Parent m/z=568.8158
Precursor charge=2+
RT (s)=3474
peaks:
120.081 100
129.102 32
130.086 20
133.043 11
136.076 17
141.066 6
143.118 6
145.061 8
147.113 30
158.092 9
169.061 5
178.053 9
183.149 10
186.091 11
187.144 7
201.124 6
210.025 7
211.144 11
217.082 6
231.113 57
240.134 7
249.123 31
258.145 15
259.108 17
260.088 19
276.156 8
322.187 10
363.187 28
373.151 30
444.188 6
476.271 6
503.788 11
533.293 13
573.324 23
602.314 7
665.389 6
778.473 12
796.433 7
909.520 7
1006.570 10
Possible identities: {"SGDVIEYLLK": "99%"}
Modified residues: none
Molecular formula: C52H85N11O17
Theoretical neutral mass: 1135.6125 Da
Precursor mass error: +4.0 ppm
Matched intensity: 22%
Precursor neutral mass: 1135.617 Da
Stretches of unproven order: S1-G2, E6-L9
Fragment annotation: 129.102 [y1-H2O], 130.086 [y1-NH3], 136.076 [immonium Y], 145.061 [b2], 147.113 [y1], 260.088 [b3], 665.389 [y5], 778.473 [y6]

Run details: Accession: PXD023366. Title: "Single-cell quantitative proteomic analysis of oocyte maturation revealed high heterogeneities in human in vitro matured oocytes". Origin (species): Homo sapiens. Conditions of this sample: material: oocyte (single cell); time: germinal vesicle stage; treatment: none (immature). Digestion: trypsin. Fragment spectra were generated by HCD and measured on Q Exactive HF.